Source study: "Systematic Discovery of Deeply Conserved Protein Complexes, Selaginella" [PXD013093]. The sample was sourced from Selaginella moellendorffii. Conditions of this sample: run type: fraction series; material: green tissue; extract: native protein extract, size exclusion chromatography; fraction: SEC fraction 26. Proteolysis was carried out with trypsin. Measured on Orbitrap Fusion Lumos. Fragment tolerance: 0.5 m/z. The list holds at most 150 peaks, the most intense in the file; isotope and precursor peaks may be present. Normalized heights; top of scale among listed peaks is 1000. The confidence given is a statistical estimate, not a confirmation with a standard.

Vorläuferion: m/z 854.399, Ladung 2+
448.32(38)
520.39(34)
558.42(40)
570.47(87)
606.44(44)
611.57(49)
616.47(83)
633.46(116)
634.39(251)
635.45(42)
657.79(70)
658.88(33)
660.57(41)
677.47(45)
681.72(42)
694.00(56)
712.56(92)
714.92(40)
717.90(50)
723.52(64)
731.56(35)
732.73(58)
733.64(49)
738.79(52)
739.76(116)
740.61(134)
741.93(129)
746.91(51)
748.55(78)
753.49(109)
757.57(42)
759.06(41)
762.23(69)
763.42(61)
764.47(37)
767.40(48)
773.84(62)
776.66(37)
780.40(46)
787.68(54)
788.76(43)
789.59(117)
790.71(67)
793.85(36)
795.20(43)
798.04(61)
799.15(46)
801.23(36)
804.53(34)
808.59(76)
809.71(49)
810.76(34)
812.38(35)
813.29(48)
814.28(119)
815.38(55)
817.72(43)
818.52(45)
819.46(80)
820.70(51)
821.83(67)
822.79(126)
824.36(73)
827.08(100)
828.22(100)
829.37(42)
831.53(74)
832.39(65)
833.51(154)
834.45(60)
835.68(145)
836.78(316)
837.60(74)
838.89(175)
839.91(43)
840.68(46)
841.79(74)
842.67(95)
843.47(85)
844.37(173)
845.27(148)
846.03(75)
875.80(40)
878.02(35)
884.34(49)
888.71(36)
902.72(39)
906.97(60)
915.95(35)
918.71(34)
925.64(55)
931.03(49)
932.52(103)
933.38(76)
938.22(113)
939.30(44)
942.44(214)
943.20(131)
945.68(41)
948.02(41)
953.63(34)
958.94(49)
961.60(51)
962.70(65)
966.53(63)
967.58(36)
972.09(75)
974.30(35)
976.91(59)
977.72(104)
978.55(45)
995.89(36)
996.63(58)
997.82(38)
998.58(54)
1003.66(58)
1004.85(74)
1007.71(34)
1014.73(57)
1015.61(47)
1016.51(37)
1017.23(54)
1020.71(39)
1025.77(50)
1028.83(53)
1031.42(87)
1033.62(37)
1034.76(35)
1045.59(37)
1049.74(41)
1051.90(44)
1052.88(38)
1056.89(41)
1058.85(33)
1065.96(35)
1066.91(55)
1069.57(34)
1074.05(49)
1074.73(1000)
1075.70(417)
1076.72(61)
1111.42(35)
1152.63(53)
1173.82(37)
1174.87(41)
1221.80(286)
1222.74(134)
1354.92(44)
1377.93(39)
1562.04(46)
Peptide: MAAGGVM(+15.99)PPPATYWDK [99%]
Calculated monoisotopic mass: 1706.7796 Da
Cleavages seen: 7 of 15
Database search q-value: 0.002
Observed mass: 1706.783 Da
Specificity: one end was not made by the enzyme
Order not shown by the fragments: M1-A2, A3-V6, T12-Y13, W14-K16
Annotated peaks: 448.32 y3 | 712.56 y5 | 977.72 y8 | 1074.73 y9 | 1221.80 y10 | 753.49 y14++ | 634.39 b7 | 731.56 b8 | 925.64 b10 | 996.63 b11 | 616.47 b7-H2O | 606.44 a7 | 635.45 b7 isotope | 997.82 b11 isotope | 1075.70 y9 isotope | 1222.74 y10 isotope